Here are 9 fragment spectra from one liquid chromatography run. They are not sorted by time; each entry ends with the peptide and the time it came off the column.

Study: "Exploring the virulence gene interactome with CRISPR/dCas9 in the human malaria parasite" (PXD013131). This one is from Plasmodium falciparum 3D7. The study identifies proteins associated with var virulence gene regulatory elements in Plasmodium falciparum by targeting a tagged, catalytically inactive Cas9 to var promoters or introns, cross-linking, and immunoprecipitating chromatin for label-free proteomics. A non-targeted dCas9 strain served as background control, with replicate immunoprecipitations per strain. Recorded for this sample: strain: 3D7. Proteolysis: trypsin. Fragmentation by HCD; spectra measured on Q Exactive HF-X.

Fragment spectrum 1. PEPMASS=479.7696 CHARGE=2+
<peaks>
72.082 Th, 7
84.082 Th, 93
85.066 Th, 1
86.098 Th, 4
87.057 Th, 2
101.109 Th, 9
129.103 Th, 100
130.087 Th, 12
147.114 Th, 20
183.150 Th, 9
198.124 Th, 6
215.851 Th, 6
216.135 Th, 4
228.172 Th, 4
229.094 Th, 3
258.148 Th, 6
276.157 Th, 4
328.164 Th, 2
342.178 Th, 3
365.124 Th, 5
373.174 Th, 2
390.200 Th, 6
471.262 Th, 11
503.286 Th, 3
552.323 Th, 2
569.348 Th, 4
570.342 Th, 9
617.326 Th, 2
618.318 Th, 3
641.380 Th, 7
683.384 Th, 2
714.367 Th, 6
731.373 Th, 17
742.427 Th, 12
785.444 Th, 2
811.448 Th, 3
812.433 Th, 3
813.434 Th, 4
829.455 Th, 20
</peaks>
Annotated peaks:
* 147.114 = y1+ +K
* 276.157 = y2+ +E
* 390.200 = y3+ +N
* 503.286 = y4+ +L
* 617.326 = y5+ +N
* 731.373 = y6+ +N
* 228.172 = b2+ +KV
* 569.348 = b5+ +NNL
* 683.384 = b6+ +N
* 812.433 = b7+ +E
* 129.103 = y1-H2O+
* 130.087 = y1-NH3+
* 258.148 = y2-H2O+
* 373.174 = y3-NH3+
* 552.323 = b5-NH3+
* 101.109 = a1+
* 471.262 = prec-NH3++
* 328.164 = int(VNN)
* 342.178 = int(NNL)
* 72.082 = immonium V
* 84.082 = immonium K-NH3
* 86.098 = immonium L/I
* 87.057 = immonium N
Possible sequences:
  KVNNLNEK | very strong
Elution time: 16.2 minutes

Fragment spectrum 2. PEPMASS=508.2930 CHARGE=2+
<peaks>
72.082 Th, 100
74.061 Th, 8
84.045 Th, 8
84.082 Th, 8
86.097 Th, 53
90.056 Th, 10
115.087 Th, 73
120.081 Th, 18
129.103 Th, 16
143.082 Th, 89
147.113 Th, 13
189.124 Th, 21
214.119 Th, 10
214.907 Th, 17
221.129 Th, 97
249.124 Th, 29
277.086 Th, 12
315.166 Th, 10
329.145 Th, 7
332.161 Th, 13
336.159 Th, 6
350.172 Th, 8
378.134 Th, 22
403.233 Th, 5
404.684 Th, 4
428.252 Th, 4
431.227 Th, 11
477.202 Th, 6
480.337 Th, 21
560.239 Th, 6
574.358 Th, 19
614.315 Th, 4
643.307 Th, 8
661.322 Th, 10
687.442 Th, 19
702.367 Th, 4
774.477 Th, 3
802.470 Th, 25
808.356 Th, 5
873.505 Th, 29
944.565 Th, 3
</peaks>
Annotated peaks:
* 147.113 = y1+ +K
* 574.358 = y5+
* 687.442 = y6+ +I
* 802.470 = y7+ +D
* 873.505 = y8+ +A
* 143.082 = b2+ +AA
* 214.119 = b3+ +A
* 329.145 = b4+ +D
* 643.307 = b7+ +ISN
* 129.103 = y1-H2O+
* 428.252 = y8-H2O++
* 115.087 = a2+
* 315.166 = int(ISN)
* 84.082 = immonium K-NH3
* 86.097 = immonium L/I
Possible sequences:
  AAADISNLLK | very strong
Elution time: 57.1 minutes

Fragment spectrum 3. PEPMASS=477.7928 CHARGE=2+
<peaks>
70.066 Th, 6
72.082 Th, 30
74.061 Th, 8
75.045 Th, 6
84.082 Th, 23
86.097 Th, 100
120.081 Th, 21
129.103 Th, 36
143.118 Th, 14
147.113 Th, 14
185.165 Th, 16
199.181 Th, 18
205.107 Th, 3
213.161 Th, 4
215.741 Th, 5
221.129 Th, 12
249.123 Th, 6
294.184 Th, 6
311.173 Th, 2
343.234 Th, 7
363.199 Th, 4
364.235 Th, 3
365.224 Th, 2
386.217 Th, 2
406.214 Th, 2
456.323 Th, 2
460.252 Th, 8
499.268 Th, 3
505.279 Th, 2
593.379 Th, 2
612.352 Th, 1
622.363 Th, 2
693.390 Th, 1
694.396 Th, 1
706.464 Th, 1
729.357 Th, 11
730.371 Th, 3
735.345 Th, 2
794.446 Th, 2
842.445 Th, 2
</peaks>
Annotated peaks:
* 147.113 = y1+ +K
* 343.234 = y3+ +PV
* 456.323 = y4+ +I
* 593.379 = y5+ +H
* 706.464 = y6+ +I
* 249.123 = b2+ +TF
* 499.268 = b4+ +IH
* 612.352 = b5+ +I
* 129.103 = y1-H2O+
* 74.061 = a1+
* 221.129 = a2+
* 364.235 = int(IHI)
* 70.066 = immonium P
* 72.082 = immonium V
* 84.082 = immonium K-NH3
* 86.097 = immonium L/I
* 120.081 = immonium F
Possible sequences:
  TFIHIPVK | very strong
Elution time: 42.6 minutes

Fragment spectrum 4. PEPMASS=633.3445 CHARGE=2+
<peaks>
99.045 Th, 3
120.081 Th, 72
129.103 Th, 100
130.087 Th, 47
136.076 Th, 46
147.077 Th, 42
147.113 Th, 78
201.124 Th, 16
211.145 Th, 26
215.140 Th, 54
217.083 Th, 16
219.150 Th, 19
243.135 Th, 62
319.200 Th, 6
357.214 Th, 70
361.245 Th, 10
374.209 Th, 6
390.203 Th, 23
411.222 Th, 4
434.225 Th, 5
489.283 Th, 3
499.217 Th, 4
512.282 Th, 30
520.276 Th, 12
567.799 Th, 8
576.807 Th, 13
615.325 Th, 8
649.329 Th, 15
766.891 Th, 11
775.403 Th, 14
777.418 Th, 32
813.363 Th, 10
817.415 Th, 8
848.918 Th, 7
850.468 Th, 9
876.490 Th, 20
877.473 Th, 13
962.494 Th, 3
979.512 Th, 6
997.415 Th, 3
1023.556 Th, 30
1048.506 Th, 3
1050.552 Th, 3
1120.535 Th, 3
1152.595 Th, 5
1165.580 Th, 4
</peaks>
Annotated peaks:
* 147.113 = y1+ +K
* 520.276 = y4+ +MLE
* 649.329 = y5+ +E
* 777.418 = y6+ +K
* 876.490 = y7+ +V
* 1023.556 = y8+ +F
* 512.282 = y8++
* 1152.595 = y9+ +E
* 576.807 = y9++
* 243.135 = b2+ +LE
* 390.203 = b3+ +F
* 129.103 = y1-H2O+
* 130.087 = y1-NH3+
* 567.799 = y9-H2O++
* 215.140 = a2+
* 357.214 = int(VKE)
* 120.081 = immonium F
Possible sequences:
  LEFVKEMLEK | very strong
Elution time: 54.1 minutes

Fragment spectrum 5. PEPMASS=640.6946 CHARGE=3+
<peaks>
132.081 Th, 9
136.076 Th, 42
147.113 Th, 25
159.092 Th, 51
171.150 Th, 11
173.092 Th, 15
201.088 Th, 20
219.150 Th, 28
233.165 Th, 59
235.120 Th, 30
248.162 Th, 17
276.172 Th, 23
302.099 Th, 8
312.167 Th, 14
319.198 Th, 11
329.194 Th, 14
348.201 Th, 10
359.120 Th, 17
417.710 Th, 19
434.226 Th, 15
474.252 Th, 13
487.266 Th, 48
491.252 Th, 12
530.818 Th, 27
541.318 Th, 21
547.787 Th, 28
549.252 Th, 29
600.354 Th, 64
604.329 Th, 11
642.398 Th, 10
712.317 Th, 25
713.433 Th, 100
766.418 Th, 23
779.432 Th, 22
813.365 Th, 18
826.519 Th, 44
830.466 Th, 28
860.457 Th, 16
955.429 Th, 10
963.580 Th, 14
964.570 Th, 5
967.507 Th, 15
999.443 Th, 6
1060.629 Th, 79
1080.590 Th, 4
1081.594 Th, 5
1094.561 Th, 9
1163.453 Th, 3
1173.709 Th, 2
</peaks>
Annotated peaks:
* 329.194 = y3+ +PGR
* 487.266 = y5+ +GT
* 600.354 = y6+ +I
* 713.433 = y7+ +I
* 826.519 = y8+ +I
* 963.580 = y9+ +H
* 1060.629 = y10+ +P
* 530.818 = y10++
* 1173.709 = y11+ +I
* 766.418 = y14++ +EDN
* 830.466 = y15++ +K
* 860.457 = b7+
* 1094.561 = b9+ +PH
* 547.787 = b9++
* 604.329 = b10++ +I
* 312.167 = y3-NH3+
* 233.165 = a2+
* 235.120 = int(PH)
* 276.172 = int(FK)
* 359.120 = int(EDN)
Possible sequences:
  LFKEDNIPHIIIGTPGR | very strong
Elution time: 58.3 minutes

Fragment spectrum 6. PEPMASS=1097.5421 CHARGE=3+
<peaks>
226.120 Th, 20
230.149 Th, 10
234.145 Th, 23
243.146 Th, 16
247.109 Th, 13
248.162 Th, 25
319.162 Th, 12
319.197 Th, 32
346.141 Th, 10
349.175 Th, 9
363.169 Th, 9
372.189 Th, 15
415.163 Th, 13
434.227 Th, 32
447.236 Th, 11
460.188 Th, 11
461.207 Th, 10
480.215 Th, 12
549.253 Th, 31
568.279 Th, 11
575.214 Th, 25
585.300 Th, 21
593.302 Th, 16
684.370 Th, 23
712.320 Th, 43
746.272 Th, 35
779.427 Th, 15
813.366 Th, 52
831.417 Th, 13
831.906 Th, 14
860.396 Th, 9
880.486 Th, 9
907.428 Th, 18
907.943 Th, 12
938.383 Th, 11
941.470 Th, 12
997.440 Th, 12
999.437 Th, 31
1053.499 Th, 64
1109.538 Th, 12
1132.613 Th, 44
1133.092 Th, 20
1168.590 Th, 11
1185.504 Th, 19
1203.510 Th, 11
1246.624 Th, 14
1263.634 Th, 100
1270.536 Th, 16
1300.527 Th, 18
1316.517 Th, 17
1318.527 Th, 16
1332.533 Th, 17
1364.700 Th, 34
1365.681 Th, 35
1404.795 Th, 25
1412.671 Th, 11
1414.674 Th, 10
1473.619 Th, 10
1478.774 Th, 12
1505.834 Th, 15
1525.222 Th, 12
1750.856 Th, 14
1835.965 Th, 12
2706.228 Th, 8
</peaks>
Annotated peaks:
* 234.145 = y2+ +SK
* 349.175 = y3+ +D
* 480.215 = y4+ +M
* 593.302 = y5+ +I
* 1053.499 = y9+
* 1263.634 = y11+ +PL
* 1364.700 = y12+ +T
* 1750.856 = y16+
* 243.146 = b2+ +NK
* 372.189 = b3+ +E
* 585.300 = b5+ +NV
* 684.370 = b6+ +V
* 941.470 = b8+ +QE
* 1168.590 = b10+ +VQ
* 1412.671 = b12+ +ED
* 907.428 = b16++
* 1246.624 = y11-NH3+
* 226.120 = b2-NH3+
* 568.279 = b5-NH3+
* 461.207 = int(PTFD)
Possible sequences:
  NKENVVQEVQEDKGTDITPLPTFDIMDSK | very strong
Elution time: 72.1 minutes

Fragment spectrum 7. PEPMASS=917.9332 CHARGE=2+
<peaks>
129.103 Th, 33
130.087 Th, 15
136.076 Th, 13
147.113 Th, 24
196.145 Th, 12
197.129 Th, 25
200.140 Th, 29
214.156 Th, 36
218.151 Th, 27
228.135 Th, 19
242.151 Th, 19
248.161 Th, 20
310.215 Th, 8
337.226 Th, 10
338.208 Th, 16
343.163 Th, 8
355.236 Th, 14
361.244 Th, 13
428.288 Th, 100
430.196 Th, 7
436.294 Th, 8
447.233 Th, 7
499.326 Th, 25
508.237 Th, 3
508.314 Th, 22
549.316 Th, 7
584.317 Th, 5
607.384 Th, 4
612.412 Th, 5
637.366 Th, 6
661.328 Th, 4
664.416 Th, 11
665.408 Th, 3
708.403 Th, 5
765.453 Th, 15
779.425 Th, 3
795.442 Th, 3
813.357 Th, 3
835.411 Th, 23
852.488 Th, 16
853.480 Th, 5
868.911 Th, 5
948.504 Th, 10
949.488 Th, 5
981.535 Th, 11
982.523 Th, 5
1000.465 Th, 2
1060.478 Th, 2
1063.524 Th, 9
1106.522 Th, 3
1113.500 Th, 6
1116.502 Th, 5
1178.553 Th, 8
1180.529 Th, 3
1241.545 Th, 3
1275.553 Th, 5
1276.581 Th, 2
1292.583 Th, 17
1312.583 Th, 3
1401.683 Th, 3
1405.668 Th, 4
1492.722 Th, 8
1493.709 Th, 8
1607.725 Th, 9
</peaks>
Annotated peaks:
* 549.316 = y4+
* 835.411 = y7+ +GND
* 948.504 = y8+ +I
* 1063.524 = y9+ +D
* 1178.553 = y10+ +D
* 1292.583 = y11+ +N
* 1405.668 = y12+ +L
* 1492.722 = y13+ +S
* 1607.725 = y14+ +D
* 228.135 = b2+ +NL
* 343.163 = b3+ +D
* 430.196 = b4+ +S
* 1000.465 = b9+
* 1275.553 = y11-NH3+
* 200.140 = a2+
Possible sequences:
  NLDSLNDDIGNDLNFR | very strong
Elution time: 75.1 minutes

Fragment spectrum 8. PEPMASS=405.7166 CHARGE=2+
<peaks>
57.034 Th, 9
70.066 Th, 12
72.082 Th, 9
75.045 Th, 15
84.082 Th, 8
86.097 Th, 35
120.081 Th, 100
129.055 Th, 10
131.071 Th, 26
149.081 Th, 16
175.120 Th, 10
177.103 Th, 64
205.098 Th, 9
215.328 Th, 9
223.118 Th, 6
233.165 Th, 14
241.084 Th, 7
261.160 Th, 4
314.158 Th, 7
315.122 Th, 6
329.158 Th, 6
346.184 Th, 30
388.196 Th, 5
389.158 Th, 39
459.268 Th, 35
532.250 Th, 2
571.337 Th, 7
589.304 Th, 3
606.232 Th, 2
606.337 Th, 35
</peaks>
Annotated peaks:
* 175.120 = y1+ +R
* 346.184 = y3+ +NG
* 459.268 = y4+ +I
* 606.337 = y5+ +F
* 205.098 = b2+ +GF
* 329.158 = y3-NH3+
* 177.103 = a2+
* 233.165 = int(FI-CO)
* 261.160 = int(FI)
* 86.097 = immonium L/I
* 120.081 = immonium F
Possible sequences:
  GFFINGR | strong
Elution time: 45.1 minutes

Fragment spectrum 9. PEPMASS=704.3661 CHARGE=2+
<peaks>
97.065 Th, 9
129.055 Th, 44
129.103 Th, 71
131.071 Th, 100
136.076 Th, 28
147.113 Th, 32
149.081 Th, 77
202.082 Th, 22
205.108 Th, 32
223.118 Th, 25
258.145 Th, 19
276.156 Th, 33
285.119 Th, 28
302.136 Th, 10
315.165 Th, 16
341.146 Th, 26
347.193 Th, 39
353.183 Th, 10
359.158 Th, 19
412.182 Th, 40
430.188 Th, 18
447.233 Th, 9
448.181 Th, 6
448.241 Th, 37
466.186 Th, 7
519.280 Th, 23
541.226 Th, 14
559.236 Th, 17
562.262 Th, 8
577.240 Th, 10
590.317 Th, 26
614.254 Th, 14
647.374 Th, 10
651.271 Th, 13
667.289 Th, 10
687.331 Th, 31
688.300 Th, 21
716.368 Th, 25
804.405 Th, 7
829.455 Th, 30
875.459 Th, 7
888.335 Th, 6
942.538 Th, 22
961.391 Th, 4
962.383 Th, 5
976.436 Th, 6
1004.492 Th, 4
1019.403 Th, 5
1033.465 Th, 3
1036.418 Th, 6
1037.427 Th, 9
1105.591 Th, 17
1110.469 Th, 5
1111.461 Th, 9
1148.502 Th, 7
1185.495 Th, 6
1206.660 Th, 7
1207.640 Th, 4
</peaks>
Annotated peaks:
* 147.113 = y1+ +K
* 716.368 = y6+
* 829.455 = y7+ +L
* 942.538 = y8+ +L
* 1105.591 = y9+ +Y
* 1206.660 = y10+ +T
* 202.082 = b2+ +NS
* 129.103 = y1-H2O+
* 285.119 = b3-H2O+
* 448.181 = b4-H2O+
* 136.076 = immonium Y
Possible sequences:
  NSTYLLNNNLNK | very strong
Elution time: 43.6 minutes